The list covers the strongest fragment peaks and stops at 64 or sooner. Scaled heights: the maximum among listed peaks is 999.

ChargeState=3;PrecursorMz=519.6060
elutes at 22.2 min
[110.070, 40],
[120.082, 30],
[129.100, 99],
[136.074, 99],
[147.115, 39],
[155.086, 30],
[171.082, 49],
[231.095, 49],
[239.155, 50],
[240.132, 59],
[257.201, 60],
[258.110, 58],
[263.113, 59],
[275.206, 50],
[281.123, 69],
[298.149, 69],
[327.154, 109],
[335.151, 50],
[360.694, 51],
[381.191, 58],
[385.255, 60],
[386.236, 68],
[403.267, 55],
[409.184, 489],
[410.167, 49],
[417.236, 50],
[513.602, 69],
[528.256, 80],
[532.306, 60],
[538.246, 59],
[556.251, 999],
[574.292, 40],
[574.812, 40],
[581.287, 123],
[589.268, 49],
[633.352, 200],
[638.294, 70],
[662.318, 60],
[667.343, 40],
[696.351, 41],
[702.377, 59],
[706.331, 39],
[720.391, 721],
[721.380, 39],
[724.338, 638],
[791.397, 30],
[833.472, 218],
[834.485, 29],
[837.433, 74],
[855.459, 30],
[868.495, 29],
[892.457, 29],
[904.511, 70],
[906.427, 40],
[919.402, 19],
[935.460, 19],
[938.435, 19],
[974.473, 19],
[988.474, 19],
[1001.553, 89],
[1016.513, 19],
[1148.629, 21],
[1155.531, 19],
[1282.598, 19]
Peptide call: (+42.01)-THQFPALSTEQKK
Conf.: almost certain
Other possibilities: n/a
Modified residues: acetylation on the N-terminus; Chemical formula: C69H109N19O22; Error: -2.1 ppm; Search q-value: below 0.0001; Measured neutral mass: 1555.796 Da; Stretches of unproven order: T1-H2
Peaks accounted for:
556.251: b4
720.391: y6
724.338: b6
409.184: b3
833.472: y7
633.352: y5
327.154: b5++
129.100: y1-H2O
1001.553: y9
528.256: a4
837.433: b7
904.511: y8
281.123: b2
513.602: prec-H2O+++
386.236: y3-NH3
532.306: y4
385.255: y3-H2O
263.113: b2-H2O
538.246: b4-H2O
702.377: y6-H2O
258.110: int EQ
381.191: a3
403.267: y3
360.694: y6++
275.206: y2
417.236: y7++
231.095: int TE
110.070: imm H
574.812: y10++
147.115: y1
706.331: b6-H2O
120.082: imm F
1148.629: y10
1282.598: b11

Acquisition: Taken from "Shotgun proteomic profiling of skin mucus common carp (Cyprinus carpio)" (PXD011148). organism=Cyprinus carpio. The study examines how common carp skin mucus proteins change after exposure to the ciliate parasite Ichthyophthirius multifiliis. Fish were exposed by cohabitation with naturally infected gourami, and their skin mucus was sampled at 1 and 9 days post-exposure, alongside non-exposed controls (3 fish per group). Sample conditions: material: skin mucus; treatment: non-exposed control; group: non-exposed control. Proteins were proteolysed with trypsin. Source instrument: TripleTOF 5600.